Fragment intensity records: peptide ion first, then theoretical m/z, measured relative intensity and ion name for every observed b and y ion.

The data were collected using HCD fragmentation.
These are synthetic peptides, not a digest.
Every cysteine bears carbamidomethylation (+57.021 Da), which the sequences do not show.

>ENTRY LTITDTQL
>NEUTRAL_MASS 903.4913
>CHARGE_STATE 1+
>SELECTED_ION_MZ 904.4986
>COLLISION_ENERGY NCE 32
# m/z, intensità, assegnazione
215.1390, 999, b2
260.1605, 150, y2
328.2231, 240, b3
361.2082, 100, y3
429.2708, 160, b4
544.2977, 80, b5
577.2828, 70, y5
645.3454, 100, b6
773.4039, 30, b7
$$$$

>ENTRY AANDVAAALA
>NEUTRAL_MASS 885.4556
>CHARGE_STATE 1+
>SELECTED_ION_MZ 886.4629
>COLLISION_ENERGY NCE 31
# m/z, intensità, assegnazione
143.0815, 190, b2
203.1390, 70, y2
257.1244, 170, b3
372.1514, 999, b4
471.2198, 599, b5
542.2569, 569, b6
613.2940, 649, b7
684.3311, 440, b8
$$$$

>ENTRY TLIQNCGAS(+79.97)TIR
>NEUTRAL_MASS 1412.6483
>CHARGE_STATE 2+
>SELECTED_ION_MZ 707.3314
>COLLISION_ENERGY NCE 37
# m/z, intensità, assegnazione
175.1190, 470, y1
215.1390, 999, b2
288.2030, 130, y2
328.2231, 100, b3
389.2507, 110, y3
958.3812, 70, y8
$$$$

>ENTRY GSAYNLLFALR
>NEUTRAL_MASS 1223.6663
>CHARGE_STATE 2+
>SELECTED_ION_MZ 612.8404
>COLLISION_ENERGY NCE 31
# m/z, intensità, assegnazione
145.0608, 50, b2
175.1190, 130, y1
216.0979, 60, b3
288.2030, 100, y2
359.2401, 270, y3
379.1612, 40, b4
506.3085, 779, y4
584.3297, 50, y10(2+)
606.2882, 60, b6
619.3926, 999, y5
732.4767, 509, y6
846.5196, 859, y7
1009.5829, 330, y8
1080.6200, 70, y9
$$$$

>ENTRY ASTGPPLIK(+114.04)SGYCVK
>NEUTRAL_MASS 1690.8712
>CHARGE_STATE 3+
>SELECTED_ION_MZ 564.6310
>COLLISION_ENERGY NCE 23
# m/z, intensità, assegnazione
147.1128, 40, y1
159.0764, 260, b2
246.1812, 10, y2
260.1241, 10, b3
317.1456, 40, b4
357.1680, 20, y6(2+)
406.2119, 40, y3
478.2369, 579, y7(2+)
490.2822, 30, b9(2+)
511.2511, 10, b6
533.7982, 10, b10(2+)
534.7789, 230, y8(2+)
569.2752, 80, y4
591.3210, 20, y9(2+)
624.3351, 60, b7
626.2966, 250, y5
639.8474, 170, y10(2+)
688.3738, 909, y11(2+)
713.3287, 509, y6
716.8845, 739, y12(2+)
737.4192, 70, b8
767.4083, 999, y13(2+)
810.9243, 170, y14(2+)
955.4666, 110, y7
1068.5507, 30, y8
1278.6875, 30, y10
$$$$

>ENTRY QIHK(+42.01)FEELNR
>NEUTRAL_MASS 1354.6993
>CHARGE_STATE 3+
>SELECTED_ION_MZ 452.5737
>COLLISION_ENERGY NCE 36
# m/z, intensità, assegnazione
175.1190, 460, y1
289.1619, 509, y2
379.2088, 859, b3
402.2459, 819, y3
404.2034, 40, y6(2+)
531.2885, 999, y4
549.3143, 70, b4
557.7856, 90, y8(2+)
660.3311, 490, y5
807.3995, 280, y6
977.5051, 140, y7
$$$$

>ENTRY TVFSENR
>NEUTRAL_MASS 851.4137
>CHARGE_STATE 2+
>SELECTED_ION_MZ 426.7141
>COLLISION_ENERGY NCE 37
# m/z, intensità, assegnazione
175.1190, 370, y1
201.1234, 200, b2
289.1619, 230, y2
418.2045, 100, y3
505.2365, 430, y4
652.3049, 999, y5
751.3734, 30, y6
$$$$

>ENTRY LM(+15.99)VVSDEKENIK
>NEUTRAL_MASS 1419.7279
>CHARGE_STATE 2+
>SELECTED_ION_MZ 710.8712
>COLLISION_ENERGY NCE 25
# m/z, intensità, assegnazione
147.1128, 230, y1
260.1969, 80, y2
261.1267, 999, b2
360.1952, 729, b3
374.2398, 100, y3
459.2636, 300, b4
481.7431, 40, y8(2+)
503.2824, 130, y4
531.2773, 70, y9(2+)
546.2956, 50, b5
580.8115, 380, y10(2+)
581.2764, 30, b10(2+)
631.3774, 90, y5
637.8185, 50, b11(2+)
654.3292, 490, y11(2+)
661.3225, 60, b6
760.4199, 220, y6
790.3651, 30, b7
875.4469, 180, y7
962.4789, 969, y8
1047.5027, 50, b9
1061.5474, 719, y9
1160.6157, 849, y10
1274.6296, 110, b11
$$$$

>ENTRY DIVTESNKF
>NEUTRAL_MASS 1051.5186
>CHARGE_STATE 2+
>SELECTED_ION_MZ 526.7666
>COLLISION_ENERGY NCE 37
# m/z, intensità, assegnazione
166.0863, 170, y1
229.1183, 999, b2
294.1812, 330, y2
328.1867, 90, b3
363.1768, 20, y6(2+)
408.2242, 140, y3
429.2344, 30, b4
495.2562, 310, y4
624.2988, 230, y5
725.3464, 569, y6
824.4149, 370, y7
$$$$

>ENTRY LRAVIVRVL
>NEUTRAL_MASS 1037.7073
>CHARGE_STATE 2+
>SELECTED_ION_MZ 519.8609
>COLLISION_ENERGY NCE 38
# m/z, intensità, assegnazione
132.1019, 125, y1
231.1703, 62, y2
270.1924, 87, b2
404.7794, 287, b7(2+)
440.2980, 87, b4
463.3189, 999, y8(2+)
486.3398, 112, y4
553.3820, 300, b5
599.4239, 162, y5
652.4504, 137, b6
698.4923, 162, y6
769.5294, 524, y7
$$$$

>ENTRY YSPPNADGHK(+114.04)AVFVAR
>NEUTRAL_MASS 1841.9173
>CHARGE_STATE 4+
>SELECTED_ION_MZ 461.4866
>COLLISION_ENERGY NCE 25
# m/z, intensità, assegnazione
175.1190, 20, y1
246.1561, 80, y2
246.6501, 40, y4(2+)
251.1026, 170, b2
345.2245, 140, y3
445.2082, 30, b4
452.7718, 20, y7(2+)
492.2929, 240, y4
499.2637, 120, y13(3+)
521.3013, 20, y8(2+)
531.6146, 999, y14(3+)
549.8120, 60, y9(2+)
559.2511, 20, b5
560.6252, 40, y15(3+)
591.3613, 70, y5
607.3254, 80, y10(2+)
642.8440, 70, y11(2+)
662.3984, 70, y6
699.8655, 50, y12(2+)
748.3918, 220, y13(2+)
904.5363, 20, y7
$$$$